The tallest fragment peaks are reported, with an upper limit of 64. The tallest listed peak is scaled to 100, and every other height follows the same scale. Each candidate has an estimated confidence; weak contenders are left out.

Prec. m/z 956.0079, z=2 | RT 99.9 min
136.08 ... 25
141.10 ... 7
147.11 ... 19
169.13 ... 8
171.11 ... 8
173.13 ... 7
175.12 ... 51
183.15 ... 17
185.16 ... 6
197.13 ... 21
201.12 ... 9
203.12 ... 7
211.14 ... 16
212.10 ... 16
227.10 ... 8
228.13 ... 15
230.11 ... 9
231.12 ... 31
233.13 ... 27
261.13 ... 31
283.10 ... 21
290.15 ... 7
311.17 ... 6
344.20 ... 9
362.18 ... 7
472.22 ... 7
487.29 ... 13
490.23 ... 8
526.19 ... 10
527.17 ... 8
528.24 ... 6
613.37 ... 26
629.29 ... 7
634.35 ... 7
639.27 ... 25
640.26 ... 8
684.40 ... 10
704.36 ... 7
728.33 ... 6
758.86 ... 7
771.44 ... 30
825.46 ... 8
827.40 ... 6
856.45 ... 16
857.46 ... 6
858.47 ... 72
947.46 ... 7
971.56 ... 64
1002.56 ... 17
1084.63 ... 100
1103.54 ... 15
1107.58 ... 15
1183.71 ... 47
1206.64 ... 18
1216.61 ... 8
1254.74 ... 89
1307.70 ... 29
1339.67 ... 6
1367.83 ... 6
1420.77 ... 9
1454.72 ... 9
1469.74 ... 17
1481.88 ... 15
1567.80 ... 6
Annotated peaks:
1084.63	y10
1254.74	y12
858.47	y8
971.56	y9
175.12	y1
1183.71	y11
771.44	y7
613.37	y5
639.27	b6-H2O
183.15	int. PI-CO
211.14	int. PI
228.13	int. NI
1481.88	y14
526.19	b5-H2O
684.40	y6
201.12	int. LS
171.11	int. AV
640.26	b6-NH3
527.17	b5-NH3
825.46	y16-NH3(2+)
290.15	y2
173.13	int. LS-CO
1367.83	y13
728.33	b7
827.40	b8
Possible sequences:
1) EDGQNIAVLLSSAPILDR (probable)
Mods: none
Precursor mass error: -5.1 ppm
Explained intensity: 57%
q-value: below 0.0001
From protein: histidine kinase (MXAN_7002, Q1CWV8)
Residues: 541-558
Measured neutral mass: 1910.001 Da

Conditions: The sample was taken from Myxococcus xanthus DK 1622. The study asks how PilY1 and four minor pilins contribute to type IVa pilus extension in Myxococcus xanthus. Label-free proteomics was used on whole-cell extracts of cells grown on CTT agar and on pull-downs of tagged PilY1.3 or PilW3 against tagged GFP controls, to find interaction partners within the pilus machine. Enzyme used for proteolysis: trypsin. For these measurements the instrument was Q Exactive.